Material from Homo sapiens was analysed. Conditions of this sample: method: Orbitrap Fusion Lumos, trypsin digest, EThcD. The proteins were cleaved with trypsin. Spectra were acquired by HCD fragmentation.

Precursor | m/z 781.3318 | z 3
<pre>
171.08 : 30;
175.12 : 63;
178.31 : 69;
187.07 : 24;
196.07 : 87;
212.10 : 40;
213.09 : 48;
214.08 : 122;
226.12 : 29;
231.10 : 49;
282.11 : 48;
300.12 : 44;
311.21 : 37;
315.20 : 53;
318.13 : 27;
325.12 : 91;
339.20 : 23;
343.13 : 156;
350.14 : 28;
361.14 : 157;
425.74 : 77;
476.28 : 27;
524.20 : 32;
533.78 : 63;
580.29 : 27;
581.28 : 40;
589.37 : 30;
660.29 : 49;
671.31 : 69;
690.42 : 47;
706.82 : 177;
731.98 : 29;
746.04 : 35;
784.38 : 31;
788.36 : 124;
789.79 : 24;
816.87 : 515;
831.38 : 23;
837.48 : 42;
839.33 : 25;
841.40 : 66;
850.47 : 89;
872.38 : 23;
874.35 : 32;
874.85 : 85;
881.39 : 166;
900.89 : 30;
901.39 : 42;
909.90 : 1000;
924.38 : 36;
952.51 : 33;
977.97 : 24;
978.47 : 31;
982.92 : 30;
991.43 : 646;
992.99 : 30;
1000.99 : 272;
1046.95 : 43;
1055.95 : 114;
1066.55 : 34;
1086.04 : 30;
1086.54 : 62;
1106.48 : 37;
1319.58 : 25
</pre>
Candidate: (carb)-STEYGEGYAC(cam)DTDLRGWYR (prob. 0.90)
Mods: carbamylation on the N-terminus and carbamidomethylation on C10
Calculated mass: 2340.9706 Da
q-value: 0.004
From protein: Uromodulin (UMOD, P07911)
Position in protein: 186-204
Organism: Homo sapiens
Residues the ladder does not order: C10-D11, T12-D13, L14-R15, G16-Y18
Peak labels:
- 175.12: y1
- 187.07: int GE
- 213.09: int TE-H2O
- 214.08: b2-H2O
- 231.10: int TE
- 343.13: b3-H2O
- 350.14: int EYG
- 361.14: b3
- 425.74: y6(2+)
- 524.20: b4
- 533.78: y8(2+)
- 581.28: y4
- 671.31: y10(2+)
- 706.82: y11(2+)
- 788.36: y12(2+)
- 816.87: y13(2+)
- 850.47: y6
- 872.38: y14-H2O(2+)
- 881.39: y14(2+)
- 900.89: y15-H2O(2+)
- 901.39: y15-NH3(2+)
- 909.90: y15(2+)
- 982.92: y16-NH3(2+)
- 991.43: y16(2+)
- 1046.95: y17-H2O(2+)
- 1055.95: y17(2+)
- 1066.55: y8
- 1106.48: y18(2+)